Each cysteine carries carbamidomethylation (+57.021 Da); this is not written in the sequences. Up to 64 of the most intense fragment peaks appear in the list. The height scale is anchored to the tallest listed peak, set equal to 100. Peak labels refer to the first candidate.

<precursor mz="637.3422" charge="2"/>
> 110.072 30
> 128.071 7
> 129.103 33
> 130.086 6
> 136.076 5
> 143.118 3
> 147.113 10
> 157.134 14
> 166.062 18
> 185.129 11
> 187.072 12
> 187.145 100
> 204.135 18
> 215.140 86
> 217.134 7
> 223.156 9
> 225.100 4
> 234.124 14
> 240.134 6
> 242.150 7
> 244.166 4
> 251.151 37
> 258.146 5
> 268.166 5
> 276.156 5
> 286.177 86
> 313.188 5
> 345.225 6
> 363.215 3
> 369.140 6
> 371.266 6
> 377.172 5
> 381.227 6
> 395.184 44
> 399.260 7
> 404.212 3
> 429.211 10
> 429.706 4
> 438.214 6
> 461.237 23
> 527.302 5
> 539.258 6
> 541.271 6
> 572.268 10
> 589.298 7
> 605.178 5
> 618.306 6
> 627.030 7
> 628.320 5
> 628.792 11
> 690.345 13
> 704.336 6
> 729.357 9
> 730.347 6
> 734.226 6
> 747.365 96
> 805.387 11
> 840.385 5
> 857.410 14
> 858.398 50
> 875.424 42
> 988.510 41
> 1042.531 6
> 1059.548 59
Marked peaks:
129.103 y1-H2O
130.086 y1-NH3
147.113 y1
157.134 internal-LA-CO
185.129 internal-LA
187.145 a2
215.140 b2
242.150 internal-LQ
258.146 y2-H2O
268.166 b3-H2O
276.156 y2
286.177 b3
313.188 internal-ALQ
371.266 a4
399.260 b4
404.212 y3
429.211 y8-H2O++
429.706 y8-NH3++
438.214 y8++
461.237 y4
572.268 y5-NH3
589.298 y5
690.345 y6
729.357 y7-H2O
747.365 y7
857.410 y8-H2O
858.398 y8-NH3
875.424 y8
988.510 y9
1059.548 y10
Potential peptides:
- TLALQGTQGQEK | 99%
Chemical formula: C53H92N16O20; Theoretical neutral mass: 1272.6674 Da; Precursor mass error: +1.9 ppm; Matched intensity: 70%; Cleavages seen: 10 of 11; Protein: Zinc finger protein 232 (ZNF232, Q9UNY5); Protein's organism: Homo sapiens; Neutral mass: 1272.670 Da; Order not shown by the fragments: T1-L2

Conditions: The specimen is from Homo sapiens. The spectra were recorded with HCD fragmentation.